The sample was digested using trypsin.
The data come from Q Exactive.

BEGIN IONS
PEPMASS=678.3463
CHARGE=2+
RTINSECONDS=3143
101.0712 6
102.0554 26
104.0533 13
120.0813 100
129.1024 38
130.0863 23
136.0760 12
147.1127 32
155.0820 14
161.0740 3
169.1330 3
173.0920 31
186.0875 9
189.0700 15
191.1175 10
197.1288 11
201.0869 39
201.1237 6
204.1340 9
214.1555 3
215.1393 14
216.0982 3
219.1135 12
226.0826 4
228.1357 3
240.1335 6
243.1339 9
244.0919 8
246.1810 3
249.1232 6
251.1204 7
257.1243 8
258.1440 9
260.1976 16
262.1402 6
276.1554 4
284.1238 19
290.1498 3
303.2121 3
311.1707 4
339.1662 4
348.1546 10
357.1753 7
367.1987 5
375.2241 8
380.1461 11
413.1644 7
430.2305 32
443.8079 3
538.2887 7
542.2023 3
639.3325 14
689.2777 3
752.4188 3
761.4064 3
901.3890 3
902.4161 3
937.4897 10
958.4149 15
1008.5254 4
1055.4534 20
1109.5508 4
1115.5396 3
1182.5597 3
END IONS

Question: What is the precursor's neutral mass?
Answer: Using (m/z − 1.00728) × 2, the mass is 1354.678 Da.

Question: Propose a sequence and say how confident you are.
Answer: AEFAANITYDIK
Conf.: 99%

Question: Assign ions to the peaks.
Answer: imm E = 102.0554 | imm F = 120.0813 | y1-H2O = 129.1024 | y1-NH3 = 130.0863 | imm Y = 136.0760 | y1 = 147.1127 | a2 = 173.0920 | AN internal = 186.0875 | FA-CO internal = 191.1175 | IT-H2O internal = 197.1288 | b2 = 201.0869 | IT internal = 215.1393 | FA internal = 219.1135 | NI internal = 228.1357 | AAN internal = 257.1243 | y2 = 260.1976 | FAA internal = 290.1498 | b3 = 348.1546 | y3 = 375.2241 | TYD internal = 380.1461 | y4 = 538.2887 | y5 = 639.3325 | y6 = 752.4188 | y8 = 937.4897 | y9 = 1008.5254

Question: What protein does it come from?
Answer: DUF5723 domain-containing protein (TPHV1_60064, A0A0B7H2A9, Treponema phagedenis), residues 434 to 445; number of other genes with the same peptide: 1.

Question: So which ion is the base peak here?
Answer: Identity of m/z 120.0813: imm F - the immonium ion of phenylalanine.

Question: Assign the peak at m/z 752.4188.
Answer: m/z 752.4188 is due to y6, that is, the last 6 residues (ITYDIK), charge 1+.